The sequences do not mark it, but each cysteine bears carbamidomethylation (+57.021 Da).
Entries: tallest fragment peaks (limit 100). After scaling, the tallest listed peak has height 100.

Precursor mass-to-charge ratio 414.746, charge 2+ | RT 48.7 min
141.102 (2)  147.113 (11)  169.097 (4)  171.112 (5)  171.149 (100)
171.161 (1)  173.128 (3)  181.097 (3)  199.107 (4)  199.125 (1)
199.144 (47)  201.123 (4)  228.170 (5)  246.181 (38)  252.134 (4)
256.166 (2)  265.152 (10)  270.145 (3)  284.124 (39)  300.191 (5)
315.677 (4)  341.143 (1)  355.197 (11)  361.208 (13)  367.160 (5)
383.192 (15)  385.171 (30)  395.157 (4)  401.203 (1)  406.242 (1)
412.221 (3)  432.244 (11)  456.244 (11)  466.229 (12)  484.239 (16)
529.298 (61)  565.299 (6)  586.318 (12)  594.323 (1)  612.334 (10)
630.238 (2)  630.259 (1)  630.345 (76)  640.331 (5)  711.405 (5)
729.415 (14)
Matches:
- VVTPADVK, probability 99%
Modifications: none
Theoretical neutral mass: 827.4753 Da
Bond coverage: 7 of 7
Protein match: Copper-containing nitrite reductase (B9G79_06270, A0A1Z3N6X4)
Observed mass: 827.477 Da
What each peak is:
internal PA-CO	141.102
y1	147.113
internal PA	169.097
internal TP-CO	171.112
a2	171.149
internal VT-CO	173.128
internal TP-H2O	181.097
internal TP	199.107
b2	199.144
internal VT	201.123
y2-H2O	228.170
y2	246.181
internal TPA-H2O	252.134
y5(2+)	265.152
internal TPA	270.145
internal PAD	284.124
b3	300.191
y6(2+)	315.677
y3	361.208
internal PADV	383.192
internal TPAD	385.171
y4	432.244
y5	529.298
b6-H2O	565.299
y6-H2O	612.334
y6	630.345
y7-H2O	711.405
y7	729.415

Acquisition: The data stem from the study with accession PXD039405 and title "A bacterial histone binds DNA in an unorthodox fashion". Conditions of this sample: organism: Bdellovibrio bacteriovorus; material: cells; extract: whole cell extract; method: Q Exactive, HCD, 120 min gradient. Protease: trypsin. Precursors were fragmented using HCD.